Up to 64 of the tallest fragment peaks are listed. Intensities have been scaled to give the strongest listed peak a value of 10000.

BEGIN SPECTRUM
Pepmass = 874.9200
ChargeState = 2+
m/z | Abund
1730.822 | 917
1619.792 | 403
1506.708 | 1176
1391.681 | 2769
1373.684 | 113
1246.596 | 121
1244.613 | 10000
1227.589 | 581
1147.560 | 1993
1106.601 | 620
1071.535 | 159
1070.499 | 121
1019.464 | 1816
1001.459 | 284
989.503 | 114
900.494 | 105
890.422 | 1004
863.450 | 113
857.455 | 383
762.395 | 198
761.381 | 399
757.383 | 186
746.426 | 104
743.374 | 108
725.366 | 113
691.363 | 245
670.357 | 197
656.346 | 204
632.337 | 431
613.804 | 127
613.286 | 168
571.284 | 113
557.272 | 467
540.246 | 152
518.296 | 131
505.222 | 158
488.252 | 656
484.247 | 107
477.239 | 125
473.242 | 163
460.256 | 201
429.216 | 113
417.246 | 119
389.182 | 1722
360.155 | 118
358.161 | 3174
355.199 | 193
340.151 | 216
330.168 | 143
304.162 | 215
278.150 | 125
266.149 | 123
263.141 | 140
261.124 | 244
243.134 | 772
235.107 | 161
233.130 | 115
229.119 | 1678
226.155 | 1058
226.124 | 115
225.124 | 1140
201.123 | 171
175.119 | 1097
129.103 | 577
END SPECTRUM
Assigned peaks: 175.12 y1 +R, 304.16 y2 +E, 417.25 y3 +I, 518.30 y4 +T, 632.34 y5 +N, 761.38 y6 +E, 890.42 y7 +E, 1019.46 y8 +E, 1147.56 y9 +K, 1244.61 y10 +P, 1391.68 y11 +F, 1506.71 y12 +D, 1619.79 y13 +I, 243.13 b2 +(+42.01)-SI, 358.16 b3 +D, 743.37 y6-H2O, 1001.46 y8-H2O, 1227.59 y10-NH3, 613.80 y10-H2O++, 225.12 b2-H2O, 340.15 b3-H2O, 330.17 a3, 201.12 int(ID-CO), 226.16 int(PK), 229.12 int(ID), 355.20 int(PKE), 360.16 int(DFP), 473.24 int(IDFP), 488.25 int(DFPK), 613.29 int(PKEEE)
Rank 1: (+42.01)-SIDFPKEEENTIER
Confidence: confident, 99%
PTMs: acetylation on the N-terminus; Chemical formula: C75H117N19O29; Calculated mass: 1747.8265 Da; Error: -0.6 ppm; Matched intensity: 79%; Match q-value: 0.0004; Protein match: Isoleucine--tRNA ligase, cytoplasmic (SMACR_07812, A0A8S8ZH26); Protein positions: 2-15; Organism: Sordaria macrospora; Order not shown by the fragments: none

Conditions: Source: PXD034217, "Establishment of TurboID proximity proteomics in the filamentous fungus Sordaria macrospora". Sample from Sordaria macrospora. Mycelium ground in liquid nitrogen, lysed, SDS-denatured; biotinylated proteins enriched on Strep-Tactin Sepharose, short SDS-PAGE, in-gel trypsin digest, C18 StageTips; nanoLC C18 50 cm, Q Exactive HF, HCD, label-free quantification (MaxQuant). Experimental condition: material: mycelium; medium: Sordaria Westergaard's medium with 50 nM biotin and 40 mg/L arginine; time: 4 days growth; treatment: biotin boost 10 µM, 30 min; extract: biotin affinity purification (Strep-Tactin). The proteins underwent trypsin digestion. The instrument was Q Exactive HF. Processing: isotope clusters collapsed and converted to charge 1; other peaks left as measured.